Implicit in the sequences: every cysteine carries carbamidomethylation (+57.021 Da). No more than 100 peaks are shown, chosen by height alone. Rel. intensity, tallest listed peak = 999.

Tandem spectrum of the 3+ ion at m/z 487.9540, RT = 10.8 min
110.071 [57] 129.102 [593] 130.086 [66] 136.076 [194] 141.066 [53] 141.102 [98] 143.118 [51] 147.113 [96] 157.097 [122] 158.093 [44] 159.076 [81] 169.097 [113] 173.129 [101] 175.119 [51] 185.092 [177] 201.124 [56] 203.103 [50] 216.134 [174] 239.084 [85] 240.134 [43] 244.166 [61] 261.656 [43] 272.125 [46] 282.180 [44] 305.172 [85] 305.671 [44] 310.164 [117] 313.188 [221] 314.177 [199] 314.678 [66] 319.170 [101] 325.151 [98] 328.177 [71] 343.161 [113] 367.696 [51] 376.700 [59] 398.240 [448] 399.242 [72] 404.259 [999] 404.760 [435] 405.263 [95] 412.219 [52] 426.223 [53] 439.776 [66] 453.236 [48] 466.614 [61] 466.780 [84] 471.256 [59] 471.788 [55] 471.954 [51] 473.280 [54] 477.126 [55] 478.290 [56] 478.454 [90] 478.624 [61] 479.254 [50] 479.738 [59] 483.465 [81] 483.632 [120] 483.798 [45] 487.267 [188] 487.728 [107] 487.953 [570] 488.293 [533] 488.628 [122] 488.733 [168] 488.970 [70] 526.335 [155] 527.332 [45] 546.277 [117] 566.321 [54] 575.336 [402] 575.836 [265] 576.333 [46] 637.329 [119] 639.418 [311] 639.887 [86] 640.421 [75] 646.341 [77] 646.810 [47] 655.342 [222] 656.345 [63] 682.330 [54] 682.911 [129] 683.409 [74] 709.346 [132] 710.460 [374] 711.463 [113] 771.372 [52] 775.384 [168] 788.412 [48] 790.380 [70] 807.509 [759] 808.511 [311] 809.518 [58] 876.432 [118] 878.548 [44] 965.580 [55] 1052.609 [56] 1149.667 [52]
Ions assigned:
404.26 y8²⁺
807.51 y8
129.10 y1-H2O
487.95 parent³⁺
398.24 y4
404.76 y8²⁺ 13C
575.34 y12²⁺
710.46 y7
639.42 y6
808.51 y8 13C
575.84 y12²⁺ 13C
655.34 b7
313.19 b3
185.09 b2
216.13 int. SK
526.34 y5
157.10 b3²⁺
637.33 b7-H2O
711.46 y7 13C
169.10 int. AP
343.16 int. PSSA
319.17 b7-H2O²⁺
141.10 int. AP-CO
147.11 y1
405.26 y8²⁺ 13C2
159.08 int. SA
640.42 y6 13C
399.24 y4 13C
328.18 b7²⁺
130.09 y1-NH3
439.78 y9²⁺
656.35 b7 13C
244.17 y2
376.70 b8²⁺
809.52 y8 13C2
1052.61 y11
965.58 y10
141.07 int. SA-H2O
1149.67 y12
412.22 b9²⁺
367.70 b8-H2O²⁺
272.13 int. PSS
576.33 y12²⁺ 13C2
878.55 y9
282.18 int. PAL
240.13 b5-H2O²⁺
Best candidate: PSKPSSAPALKPGPK
Confidence in the match: 99%
Modified residues: none
Chemical formula: C66H112N18O19
Mass error: +3.5 ppm
Share of listed intensity explained: 64%
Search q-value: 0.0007
Protein: Microtubule-associated protein 4 (Map4, P27546)
Location: 761-775
Protein's organism: Mus musculus
Neutral mass: 1460.840 Da
Peptide ends: one end was not made by the enzyme

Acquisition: Species of origin: Mus musculus. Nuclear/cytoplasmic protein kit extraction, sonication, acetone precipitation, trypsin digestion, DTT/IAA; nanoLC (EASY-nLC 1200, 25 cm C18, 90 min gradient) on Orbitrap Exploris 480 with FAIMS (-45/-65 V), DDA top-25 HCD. Sample details: material: primary myoblasts; genotype: floxed control (Tnf flox); time: 2 days differentiation; extract: nuclear protein fraction. Proteolytic enzyme: trypsin. For these measurements the instrument was Orbitrap Exploris 480 and fragmentation was done by HCD.